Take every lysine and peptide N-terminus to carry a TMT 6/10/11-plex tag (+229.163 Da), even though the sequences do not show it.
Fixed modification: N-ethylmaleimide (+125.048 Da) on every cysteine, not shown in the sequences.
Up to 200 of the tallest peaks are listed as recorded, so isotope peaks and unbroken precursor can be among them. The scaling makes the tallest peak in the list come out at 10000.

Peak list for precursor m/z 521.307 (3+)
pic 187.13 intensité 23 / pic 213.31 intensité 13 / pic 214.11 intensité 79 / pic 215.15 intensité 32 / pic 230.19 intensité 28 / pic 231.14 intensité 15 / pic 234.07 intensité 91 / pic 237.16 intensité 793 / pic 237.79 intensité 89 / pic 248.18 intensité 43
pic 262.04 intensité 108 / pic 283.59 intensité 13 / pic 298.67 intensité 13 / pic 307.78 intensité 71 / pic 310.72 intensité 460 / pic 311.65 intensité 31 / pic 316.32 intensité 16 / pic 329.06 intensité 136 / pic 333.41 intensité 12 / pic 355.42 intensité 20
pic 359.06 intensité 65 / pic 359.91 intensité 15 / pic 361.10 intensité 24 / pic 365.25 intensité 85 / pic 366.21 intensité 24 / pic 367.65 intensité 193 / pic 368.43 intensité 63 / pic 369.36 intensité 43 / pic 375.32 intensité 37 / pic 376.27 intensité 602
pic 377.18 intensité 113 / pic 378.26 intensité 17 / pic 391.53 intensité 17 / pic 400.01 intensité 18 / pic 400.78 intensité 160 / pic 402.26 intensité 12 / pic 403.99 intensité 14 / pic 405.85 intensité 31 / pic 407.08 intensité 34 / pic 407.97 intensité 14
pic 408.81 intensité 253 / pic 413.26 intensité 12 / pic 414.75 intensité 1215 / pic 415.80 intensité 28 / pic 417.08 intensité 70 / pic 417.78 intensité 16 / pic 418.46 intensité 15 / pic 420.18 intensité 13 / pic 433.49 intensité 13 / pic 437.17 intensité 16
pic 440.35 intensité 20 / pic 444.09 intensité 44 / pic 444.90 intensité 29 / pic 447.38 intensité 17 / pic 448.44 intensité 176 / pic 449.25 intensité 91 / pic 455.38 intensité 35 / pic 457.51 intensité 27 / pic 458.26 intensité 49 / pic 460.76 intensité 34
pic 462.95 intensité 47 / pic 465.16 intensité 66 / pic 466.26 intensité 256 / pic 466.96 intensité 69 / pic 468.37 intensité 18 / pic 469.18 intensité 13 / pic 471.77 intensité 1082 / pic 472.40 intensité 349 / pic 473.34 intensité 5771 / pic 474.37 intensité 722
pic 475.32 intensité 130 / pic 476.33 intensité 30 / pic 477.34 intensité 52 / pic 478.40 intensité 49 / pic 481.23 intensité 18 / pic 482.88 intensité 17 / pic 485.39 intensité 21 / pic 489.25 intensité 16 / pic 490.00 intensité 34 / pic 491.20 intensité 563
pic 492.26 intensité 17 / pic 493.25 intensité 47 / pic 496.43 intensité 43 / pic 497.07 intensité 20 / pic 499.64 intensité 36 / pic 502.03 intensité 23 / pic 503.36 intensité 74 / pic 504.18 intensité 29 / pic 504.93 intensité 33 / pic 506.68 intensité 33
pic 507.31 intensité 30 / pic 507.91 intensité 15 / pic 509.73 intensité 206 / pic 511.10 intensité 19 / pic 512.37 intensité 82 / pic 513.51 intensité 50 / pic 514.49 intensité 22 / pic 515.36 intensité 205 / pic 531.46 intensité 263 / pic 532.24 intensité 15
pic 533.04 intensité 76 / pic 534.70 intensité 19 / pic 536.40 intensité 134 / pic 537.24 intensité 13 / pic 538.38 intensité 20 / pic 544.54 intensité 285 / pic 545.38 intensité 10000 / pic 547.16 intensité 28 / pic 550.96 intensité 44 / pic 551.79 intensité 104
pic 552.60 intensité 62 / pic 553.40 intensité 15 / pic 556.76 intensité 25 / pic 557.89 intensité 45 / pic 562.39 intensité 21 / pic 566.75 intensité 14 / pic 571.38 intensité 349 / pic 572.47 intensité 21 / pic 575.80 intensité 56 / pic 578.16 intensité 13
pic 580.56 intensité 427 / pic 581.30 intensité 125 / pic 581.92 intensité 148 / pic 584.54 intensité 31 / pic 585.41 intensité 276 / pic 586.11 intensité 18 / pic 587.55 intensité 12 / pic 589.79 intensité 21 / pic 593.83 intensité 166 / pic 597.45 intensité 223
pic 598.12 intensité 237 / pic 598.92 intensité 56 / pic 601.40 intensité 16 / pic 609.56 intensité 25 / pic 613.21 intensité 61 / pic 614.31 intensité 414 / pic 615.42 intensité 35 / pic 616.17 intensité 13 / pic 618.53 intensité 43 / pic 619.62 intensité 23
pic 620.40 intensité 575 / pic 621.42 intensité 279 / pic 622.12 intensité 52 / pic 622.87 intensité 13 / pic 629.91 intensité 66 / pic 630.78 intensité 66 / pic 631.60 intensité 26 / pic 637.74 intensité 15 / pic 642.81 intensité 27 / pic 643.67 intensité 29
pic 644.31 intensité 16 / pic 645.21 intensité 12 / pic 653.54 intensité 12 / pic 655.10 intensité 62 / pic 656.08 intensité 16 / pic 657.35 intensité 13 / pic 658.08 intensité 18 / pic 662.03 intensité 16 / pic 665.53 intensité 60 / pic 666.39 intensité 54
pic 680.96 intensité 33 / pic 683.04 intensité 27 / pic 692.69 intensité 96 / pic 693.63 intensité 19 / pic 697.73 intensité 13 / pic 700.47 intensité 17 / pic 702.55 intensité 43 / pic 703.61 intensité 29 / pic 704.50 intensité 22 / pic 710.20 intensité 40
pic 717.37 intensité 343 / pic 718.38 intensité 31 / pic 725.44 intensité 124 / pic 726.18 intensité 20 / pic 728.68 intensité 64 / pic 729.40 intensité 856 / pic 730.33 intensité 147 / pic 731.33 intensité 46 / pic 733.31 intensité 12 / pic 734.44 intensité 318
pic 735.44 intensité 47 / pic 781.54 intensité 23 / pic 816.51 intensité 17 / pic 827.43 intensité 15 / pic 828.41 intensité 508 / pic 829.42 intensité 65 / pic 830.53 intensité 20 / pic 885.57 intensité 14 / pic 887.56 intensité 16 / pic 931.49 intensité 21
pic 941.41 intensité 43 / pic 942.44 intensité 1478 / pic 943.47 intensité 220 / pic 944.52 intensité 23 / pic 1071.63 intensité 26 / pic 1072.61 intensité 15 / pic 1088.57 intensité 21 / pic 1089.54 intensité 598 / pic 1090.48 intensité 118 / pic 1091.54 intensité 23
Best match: EVGVDVNFPK - 0.99
PTMs: only the fixed ones
Formula: C66[13C]8H118N14[15N]2O20
From protein: AHNAK nucleoprotein (Ahnak, E9Q616)
Residues: 5450-5459
Neutral mass: 1560.899 Da
Order not shown by the fragments: E1-V4
Fragment matches: 237.16: y(2)^2+; 310.72: y(3)^2+; 376.27: y(1); 377.18: y(1) 13C; 414.75: b(6)^2+; 471.77: b(7)^2+; 473.34: y(2); 474.37: y(2) 13C; 545.38: b(8)^2+; 614.31: b(4); 615.42: b(4) 13C; 620.40: y(3); 621.42: y(3) 13C; 717.37: y(4)-17; 718.38: y(4)-17 13C; 729.40: b(5); 730.33: b(5) 13C; 734.44: y(4); 735.44: y(4) 13C; 828.41: b(6); 829.42: b(6) 13C; 942.44: b(7); 943.47: b(7) 13C; 1089.54: b(8); 1090.48: b(8) 13C

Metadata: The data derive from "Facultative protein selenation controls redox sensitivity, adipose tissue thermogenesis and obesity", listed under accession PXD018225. Species of origin: Mus musculus. Enzyme used for proteolysis: trypsin. Instrument: LTQ Orbitrap Velos; fragmentation: CID. Fragment m/z values are accurate only to about 0.5.